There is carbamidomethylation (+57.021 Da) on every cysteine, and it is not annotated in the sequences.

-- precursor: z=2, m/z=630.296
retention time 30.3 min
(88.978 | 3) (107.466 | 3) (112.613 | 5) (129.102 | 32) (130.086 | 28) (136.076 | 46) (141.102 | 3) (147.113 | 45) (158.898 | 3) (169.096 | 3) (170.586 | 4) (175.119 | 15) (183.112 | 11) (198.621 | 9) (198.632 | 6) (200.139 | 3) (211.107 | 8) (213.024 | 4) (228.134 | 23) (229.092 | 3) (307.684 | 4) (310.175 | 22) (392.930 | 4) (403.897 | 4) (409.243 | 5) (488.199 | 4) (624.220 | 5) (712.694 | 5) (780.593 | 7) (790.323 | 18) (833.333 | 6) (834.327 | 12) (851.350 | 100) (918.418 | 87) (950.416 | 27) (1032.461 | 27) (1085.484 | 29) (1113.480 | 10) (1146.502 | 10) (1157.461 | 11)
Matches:
- LNNPSTSDVYK plus a sodium ion in place of a proton (+21.982 Da), site not determined [90%]
Measured neutral mass: 1258.577 Da
What each peak is:
147.11,y1
310.18,y2
409.24,y3
918.42,y8
1032.46,y9
1146.50,y10
228.13,b2
851.35,b8
950.42,b9
1113.48,b10
129.10,y1-18
130.09,y1-17
211.11,b2-17
833.33,b8-18
834.33,b8-17
200.14,a2
1085.48,a10
229.09,NN internal
136.08,Imm-Y

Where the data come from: In terms of species, the sample is from Schistosoma mansoni. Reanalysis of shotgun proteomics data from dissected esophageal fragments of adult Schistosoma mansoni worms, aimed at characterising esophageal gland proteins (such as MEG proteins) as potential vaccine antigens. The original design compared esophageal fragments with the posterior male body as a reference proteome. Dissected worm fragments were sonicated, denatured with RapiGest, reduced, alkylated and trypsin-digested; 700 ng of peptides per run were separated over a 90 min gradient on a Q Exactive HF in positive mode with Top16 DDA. Sample conditions: material: esophageal fragment of adult worm; time: adult, 45 days after mouse infection. Proteins were digested with trypsin. Instrument used: Q Exactive HF.